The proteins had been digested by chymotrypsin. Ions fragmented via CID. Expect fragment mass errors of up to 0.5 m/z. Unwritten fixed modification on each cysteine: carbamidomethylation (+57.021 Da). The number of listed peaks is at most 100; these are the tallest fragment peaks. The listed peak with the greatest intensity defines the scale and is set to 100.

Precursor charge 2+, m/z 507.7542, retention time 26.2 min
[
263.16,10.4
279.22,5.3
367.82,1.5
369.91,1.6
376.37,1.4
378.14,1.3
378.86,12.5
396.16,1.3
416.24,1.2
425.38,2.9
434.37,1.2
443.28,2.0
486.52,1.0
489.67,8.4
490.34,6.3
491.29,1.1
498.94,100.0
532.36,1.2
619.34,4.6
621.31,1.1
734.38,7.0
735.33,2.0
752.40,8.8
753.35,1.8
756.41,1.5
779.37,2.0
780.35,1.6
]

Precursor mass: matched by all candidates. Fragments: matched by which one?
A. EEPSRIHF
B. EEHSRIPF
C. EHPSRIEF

B, EEHSRIPF. Ion matches (b and y): 5 for A, 10 for B and 2 for C.

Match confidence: 99%
Peak identities: y2 263.16 | y6²⁺ 378.86 | b7²⁺ 425.38 | y7²⁺ 443.28 | precursor-H2O²⁺ 498.94 | y5 619.34 | b6-H2O 734.38 | b6 752.40 | b6+i 753.35